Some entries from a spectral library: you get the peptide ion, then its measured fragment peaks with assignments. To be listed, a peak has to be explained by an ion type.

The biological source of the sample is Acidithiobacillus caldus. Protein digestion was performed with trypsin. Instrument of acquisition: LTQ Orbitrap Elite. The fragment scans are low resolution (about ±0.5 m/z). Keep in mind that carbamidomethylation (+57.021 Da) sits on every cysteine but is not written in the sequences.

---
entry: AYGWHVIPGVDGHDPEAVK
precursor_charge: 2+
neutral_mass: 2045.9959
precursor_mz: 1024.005
data:
  - [543.35, 0.264, "y5"]
  - [544.33, 0.070, "y5 M+1"]
  - [615.29, 0.094, "b5"]
  - [686.39, 0.051, "a6"]
  - [714.43, 0.351, "b6"]
  - [715.40, 0.150, "b6 M+1"]
  - [778.50, 0.038, "y7-NH3"]
  - [785.51, 0.047, "y15++"]
  - [799.50, 0.071, "a7"]
  - [827.48, 0.864, "b7"]
  - [828.49, 0.281, "b7 M+1"]
  - [852.45, 0.137, "y8"]
  - [901.57, 0.367, "b17++"]
  - [951.02, 0.249, "b18++"]
  - [1015.10, 0.083, "prec-H2O++"]
  - [1080.65, 0.041, "b10"]
  - [1195.68, 0.090, "b11"]
  - [1203.69, 0.040, "y12-NH3"]
  - [1220.69, 1.000, "y12"]
  - [1221.63, 0.547, "y12 M+1"]
  - [1333.73, 0.204, "y13"]
  - [1334.78, 0.179, "y13 M+1"]
  - [1389.74, 0.051, "b13"]
  - [1432.79, 0.064, "y14"]
  - [1433.92, 0.060, "y14 M+1"]
  - [1504.75, 0.291, "b14"]
  - [1505.73, 0.251, "b14 M+1"]
Probability correct: 98%

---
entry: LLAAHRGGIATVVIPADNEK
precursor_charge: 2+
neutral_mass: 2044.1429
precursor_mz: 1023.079
data:
  - [390.15, 0.050, "y3"]
  - [505.23, 0.035, "y4"]
  - [655.32, 0.058, "y6-H2O"]
  - [656.29, 0.092, "y6-NH3"]
  - [657.39, 0.012, "y6-NH3 M+1"]
  - [662.50, 0.033, "b6"]
  - [673.34, 0.532, "y6"]
  - [674.32, 0.157, "y6 M+1"]
  - [768.40, 0.032, "y7-H2O"]
  - [786.43, 0.100, "y7"]
  - [787.49, 0.050, "y7 M+1"]
  - [885.44, 0.104, "y8"]
  - [886.48, 0.036, "y8 M+1"]
  - [950.05, 0.065, "b19++"]
  - [960.59, 0.061, "b10"]
  - [1014.07, 0.046, "prec-H2O++"]
  - [1061.61, 0.019, "b11"]
  - [1160.73, 0.076, "b12"]
  - [1161.69, 0.061, "b12 M+1"]
  - [1259.77, 0.199, "b13"]
  - [1260.63, 0.048, "b13 M+1"]
  - [1344.88, 0.118, "a14"]
  - [1354.80, 0.015, "b14-H2O"]
  - [1372.86, 1.000, "b14"]
  - [1373.84, 0.687, "b14 M+1"]
  - [1383.74, 0.025, "y14"]
  - [1655.94, 0.096, "b17"]
  - [1656.90, 0.091, "b17 M+1"]
Probability correct: 99%

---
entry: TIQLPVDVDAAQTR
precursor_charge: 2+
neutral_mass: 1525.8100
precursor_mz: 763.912
data:
  - [326.13, 0.013, "b3-NH3"]
  - [343.18, 0.139, "b3"]
  - [404.19, 0.027, "y3"]
  - [428.24, 0.030, "a4"]
  - [438.29, 0.031, "b4-H2O"]
  - [456.24, 0.198, "b4"]
  - [475.27, 0.026, "y4"]
  - [536.23, 0.110, "b5-NH3 or y10++"]
  - [546.28, 0.074, "y5"]
  - [547.30, 0.020, "y5 M+1"]
  - [592.82, 0.042, "y11++"]
  - [657.34, 0.171, "y12++"]
  - [661.33, 0.092, "y6"]
  - [742.41, 0.033, "y7-H2O"]
  - [754.87, 0.074, "prec-H2O++"]
  - [848.48, 0.021, "b8-H2O"]
  - [866.47, 0.044, "b8"]
  - [867.42, 0.031, "b8 M+1"]
  - [875.43, 0.068, "y8"]
  - [876.37, 0.032, "y8 M+1"]
  - [974.46, 0.029, "y9"]
  - [975.50, 0.015, "y9 M+1"]
  - [1052.58, 0.019, "b10"]
  - [1071.54, 1.000, "y10"]
  - [1072.52, 0.685, "y10 M+1"]
  - [1184.69, 0.070, "y11"]
  - [1251.65, 0.013, "b12"]
Probability correct: 99%